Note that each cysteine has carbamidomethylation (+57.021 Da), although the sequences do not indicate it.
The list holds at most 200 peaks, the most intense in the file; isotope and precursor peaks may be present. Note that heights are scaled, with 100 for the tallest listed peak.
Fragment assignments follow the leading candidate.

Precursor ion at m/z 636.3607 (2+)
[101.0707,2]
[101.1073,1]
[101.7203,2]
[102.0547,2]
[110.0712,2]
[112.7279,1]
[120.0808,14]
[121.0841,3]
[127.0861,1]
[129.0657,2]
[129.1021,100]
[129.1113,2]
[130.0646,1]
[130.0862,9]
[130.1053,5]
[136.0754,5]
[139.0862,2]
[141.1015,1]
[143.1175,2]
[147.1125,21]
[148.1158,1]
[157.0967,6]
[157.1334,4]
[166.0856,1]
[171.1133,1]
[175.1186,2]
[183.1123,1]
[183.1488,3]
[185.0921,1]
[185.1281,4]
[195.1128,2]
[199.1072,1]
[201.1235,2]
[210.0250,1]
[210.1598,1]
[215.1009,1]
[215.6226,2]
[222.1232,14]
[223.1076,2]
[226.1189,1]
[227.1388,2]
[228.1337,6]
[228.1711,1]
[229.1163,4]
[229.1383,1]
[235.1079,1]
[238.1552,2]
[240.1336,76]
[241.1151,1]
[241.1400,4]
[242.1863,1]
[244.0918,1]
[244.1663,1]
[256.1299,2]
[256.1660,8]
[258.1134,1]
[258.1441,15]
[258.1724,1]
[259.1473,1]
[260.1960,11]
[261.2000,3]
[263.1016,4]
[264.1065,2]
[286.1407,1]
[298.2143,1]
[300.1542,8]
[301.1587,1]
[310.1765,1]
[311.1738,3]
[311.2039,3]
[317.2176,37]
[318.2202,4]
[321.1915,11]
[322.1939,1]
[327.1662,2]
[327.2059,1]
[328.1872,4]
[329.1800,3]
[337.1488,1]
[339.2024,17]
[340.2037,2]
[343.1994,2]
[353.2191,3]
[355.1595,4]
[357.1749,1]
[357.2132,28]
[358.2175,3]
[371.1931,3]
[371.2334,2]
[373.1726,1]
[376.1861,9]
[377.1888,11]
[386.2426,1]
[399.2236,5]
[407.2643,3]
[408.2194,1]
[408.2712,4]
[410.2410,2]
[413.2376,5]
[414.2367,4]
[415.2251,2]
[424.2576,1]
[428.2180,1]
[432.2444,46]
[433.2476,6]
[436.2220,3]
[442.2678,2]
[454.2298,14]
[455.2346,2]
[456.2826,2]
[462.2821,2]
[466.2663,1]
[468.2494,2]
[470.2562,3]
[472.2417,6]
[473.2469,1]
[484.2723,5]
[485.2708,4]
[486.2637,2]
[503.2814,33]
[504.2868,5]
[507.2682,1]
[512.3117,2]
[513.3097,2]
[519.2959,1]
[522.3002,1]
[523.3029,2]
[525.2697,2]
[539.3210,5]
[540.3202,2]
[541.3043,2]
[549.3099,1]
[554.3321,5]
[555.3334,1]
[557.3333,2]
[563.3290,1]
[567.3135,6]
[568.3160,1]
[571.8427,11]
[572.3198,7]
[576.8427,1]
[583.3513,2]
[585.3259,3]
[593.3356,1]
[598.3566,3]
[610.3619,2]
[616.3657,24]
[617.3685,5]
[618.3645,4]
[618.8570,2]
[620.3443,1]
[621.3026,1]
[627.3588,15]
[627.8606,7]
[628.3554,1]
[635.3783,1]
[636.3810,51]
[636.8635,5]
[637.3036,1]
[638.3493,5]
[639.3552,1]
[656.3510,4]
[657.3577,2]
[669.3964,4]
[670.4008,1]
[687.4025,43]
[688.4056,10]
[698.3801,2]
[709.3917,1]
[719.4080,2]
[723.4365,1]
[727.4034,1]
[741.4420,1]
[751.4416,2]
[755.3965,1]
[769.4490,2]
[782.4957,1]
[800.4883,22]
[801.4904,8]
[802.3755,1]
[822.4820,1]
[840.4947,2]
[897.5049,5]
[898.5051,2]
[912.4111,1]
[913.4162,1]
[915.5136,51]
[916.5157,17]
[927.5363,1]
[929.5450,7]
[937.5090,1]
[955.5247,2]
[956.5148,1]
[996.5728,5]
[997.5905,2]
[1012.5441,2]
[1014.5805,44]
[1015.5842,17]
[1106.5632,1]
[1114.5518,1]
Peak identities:
101.1073 Imm-K
102.0547 a1
129.1021 y1-H2O
130.0862 y1-NH3
143.1175 int. GL-CO
147.1125 y1
148.1158 y1 iso1
157.1334 int. LA-CO
171.1133 int. GL
185.1281 int. LA
201.1235 int. DL-CO
215.1009 int. VD
228.1711 int. KV
229.1163 int. DL
240.1336 b2-H2O
241.1151 b2-NH3
242.1863 y2-H2O
244.0918 int. AN[+0.9840]G
256.1660 int. ALA
258.1441 b2
259.1473 b2 iso1
260.1960 y2
261.2000 y2 iso1
286.1407 int. N[+0.9840]GL
298.2143 int. LAL
300.1542 int. DLA
301.1587 int. DLA iso1
317.2176 y3
318.2202 y3 iso1
328.1872 int. VDL
339.2024 b3-H2O
340.2037 b3-H2O iso1
343.1994 int. KVD
357.1749 int. LAN[+0.9840]G
357.2132 b3
358.2175 b3 iso1
371.1931 int. ALAN[+0.9840]
399.2236 int. VDLA
413.2376 int. DLAL
414.2367 y4-H2O
432.2444 y4
433.2476 y4 iso1
454.2298 b4-H2O
455.2346 b4-H2O iso1
456.2826 int. KVDL
472.2417 b4
473.2469 b4 iso1
503.2814 y5
504.2868 y5 iso1
563.3290 y11-NH3^2
567.3135 b5-H2O
568.3160 b5-H2O iso1
571.8427 y11^2
585.3259 b5
616.3657 y6
617.3685 y6 iso1
627.3588 precursor-H2O^2
627.8606 precursor-H2O^2 iso1
638.3493 b6-H2O
639.3552 b6-H2O iso1
687.4025 y7
688.4056 y7 iso1
751.4416 b7-H2O
769.4490 b7
800.4883 y8
801.4904 y8 iso1
897.5049 y9-H2O
898.5051 y9-H2O iso1
915.5136 y9
916.5157 y9 iso1
996.5728 y10-H2O
1014.5805 y10
1015.5842 y10 iso1
Possible identities:
#1 EKVDLALAN[+0.9840]GLK	high
Modified residues: deamidation on N9 | Molecular formula: C56H98N14O19 | Theoretical neutral mass: 1270.7133 Da | Mass error: -5.0 ppm | Cleavages seen: 11 of 11 | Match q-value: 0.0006 | Protein: Triosephosphate isomerase (tpiA_2, D8DVS6) | Position in protein: 112-123 | Protein's organism: Segatella baroniae

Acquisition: Species: Segatella baroniae B14. Recorded for this sample: strain: B14; material: cells; medium: M2-B. The peptides come from proteins digested with trypsin. Peptides were fragmented with HCD and the spectra were recorded on Q Exactive HF.